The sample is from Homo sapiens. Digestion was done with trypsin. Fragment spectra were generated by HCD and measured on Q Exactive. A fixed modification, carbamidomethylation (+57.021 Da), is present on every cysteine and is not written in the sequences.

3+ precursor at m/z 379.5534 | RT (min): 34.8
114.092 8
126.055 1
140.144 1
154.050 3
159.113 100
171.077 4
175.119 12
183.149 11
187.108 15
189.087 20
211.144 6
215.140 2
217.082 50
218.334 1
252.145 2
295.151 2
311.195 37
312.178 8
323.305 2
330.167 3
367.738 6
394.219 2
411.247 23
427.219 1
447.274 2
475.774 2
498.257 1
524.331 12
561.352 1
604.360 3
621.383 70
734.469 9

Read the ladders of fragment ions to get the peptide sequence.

The precursor, m/z 379.5534 with charge state 3+, has neutral mass 1135.638 Da.

y ladder, read from the C-terminal end, beginning with water plus a proton (19.018):
y1 175.119: +156.101 = R
y2 312.178: +137.059 = H
y3 411.247: +99.069 = V
y4 524.331: +113.084 = L/I
y5 621.383: +97.052 = P
y6 734.469: +113.086 = L/I
The whole peptide (MH+) lies 402.18 above the last y ion, matching residues left unassigned

From these steps alone: {402.18}LPLVHR. I and L are not distinguished.

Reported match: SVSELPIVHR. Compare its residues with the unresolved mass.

SVSE accounts for the 402.18 gap (calc. 402.175).
The whole peptide comes to 1135.635 Da, against 1135.638 measured.

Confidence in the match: almost certain
Annotated peaks: {"a2": 159.11, "y1": 175.12, "int LP-CO": 183.15, "b2": 187.11, "int SE-CO": 189.09, "int LP": 211.14, "int SE": 217.08, "y2-NH3": 295.15, "y5++": 311.20, "y2": 312.18, "int SEL": 330.17, "y6++": 367.74, "y3-NH3": 394.22, "y3": 411.25, "int SELP": 427.22, "int PIVH": 447.27, "y8++": 475.77, "b5-H2O": 498.26, "y4": 524.33, "y5-NH3": 604.36, "y5": 621.38, "y6": 734.47}